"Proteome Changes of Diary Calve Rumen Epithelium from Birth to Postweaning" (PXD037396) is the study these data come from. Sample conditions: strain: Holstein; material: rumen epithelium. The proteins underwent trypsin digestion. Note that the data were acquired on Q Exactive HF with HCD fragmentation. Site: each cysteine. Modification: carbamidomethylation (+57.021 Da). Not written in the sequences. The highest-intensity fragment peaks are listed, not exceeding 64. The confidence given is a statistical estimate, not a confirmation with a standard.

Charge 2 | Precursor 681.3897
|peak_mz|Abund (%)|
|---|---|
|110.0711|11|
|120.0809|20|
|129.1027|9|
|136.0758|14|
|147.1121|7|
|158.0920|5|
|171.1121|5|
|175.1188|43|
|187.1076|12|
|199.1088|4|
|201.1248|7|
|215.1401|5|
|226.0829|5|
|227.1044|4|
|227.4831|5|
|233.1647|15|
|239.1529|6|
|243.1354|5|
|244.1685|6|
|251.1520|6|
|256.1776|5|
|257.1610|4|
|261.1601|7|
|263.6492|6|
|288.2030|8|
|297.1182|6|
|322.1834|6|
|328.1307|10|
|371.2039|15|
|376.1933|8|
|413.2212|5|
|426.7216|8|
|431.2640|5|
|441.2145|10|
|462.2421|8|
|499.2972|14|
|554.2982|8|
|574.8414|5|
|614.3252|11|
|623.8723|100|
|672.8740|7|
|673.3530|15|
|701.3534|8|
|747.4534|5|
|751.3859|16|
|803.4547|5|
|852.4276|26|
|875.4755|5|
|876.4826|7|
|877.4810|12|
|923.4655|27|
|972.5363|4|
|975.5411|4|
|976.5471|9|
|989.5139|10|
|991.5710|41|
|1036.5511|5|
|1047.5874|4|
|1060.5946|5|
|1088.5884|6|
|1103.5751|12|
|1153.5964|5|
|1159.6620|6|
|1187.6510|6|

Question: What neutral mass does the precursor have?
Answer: 1360.765 Da = 2 × (m/z − 1.00728).

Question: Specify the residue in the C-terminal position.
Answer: R = arginine.

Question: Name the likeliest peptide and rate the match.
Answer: DVRPFFVGAVVR - high, 99%

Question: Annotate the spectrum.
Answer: 120.0809 = imm(F), 158.0920 = y(1)-NH3, 171.1121 = internal AV, 175.1188 = y(1), 187.1076 = a(2), 256.1776 = y(2)-H2O, 257.1610 = y(2)-NH3, 371.2039 = b(3), 623.8723 = y(11)^2, 672.8740 = precursor-NH3^2, 747.4534 = y(7), 877.4810 = y(8)-NH3, 989.5139 = b(9), 991.5710 = y(9), 1060.5946 = a(10), 1088.5884 = b(10), 1159.6620 = a(11), 1187.6510 = b(11)